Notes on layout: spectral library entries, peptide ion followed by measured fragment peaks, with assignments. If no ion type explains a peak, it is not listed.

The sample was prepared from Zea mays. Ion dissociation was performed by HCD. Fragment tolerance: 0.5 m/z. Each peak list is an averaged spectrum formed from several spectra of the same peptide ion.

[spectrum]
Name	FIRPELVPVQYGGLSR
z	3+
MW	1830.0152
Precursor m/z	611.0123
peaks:
175.18(13) = y1, 262.16(5) = y2, 414.46(5) = y4-18, 417.37(9) = b3, 432.32(10) = y4
472.40(6) = y5-17, 476.98(9) = b8^2, 488.71(15) = y9^2, 489.40(51) = y5, 490.36(7) = y5+i
643.50(27) = b5, 644.50(7) = b5+i, 652.43(63) = y6, 653.45(13) = y6+i, 700.44(7) = b12^2
728.56(10) = a6, 756.55(64) = b6, 757.56(18) = b6+i, 762.53(11) = y7-18, 763.50(20) = y7-17
780.49(75) = y7, 781.50(18) = y7+i, 827.62(48) = a7, 855.62(100) = b7, 856.61(30) = b7+i
879.58(18) = y8, 880.57(6) = y8+i, 976.62(47) = y9, 977.61(15) = y9+i, 1051.73(14) = b9
1052.70(6) = b9+i, 1179.77(8) = b10
Posterior probability: 0.99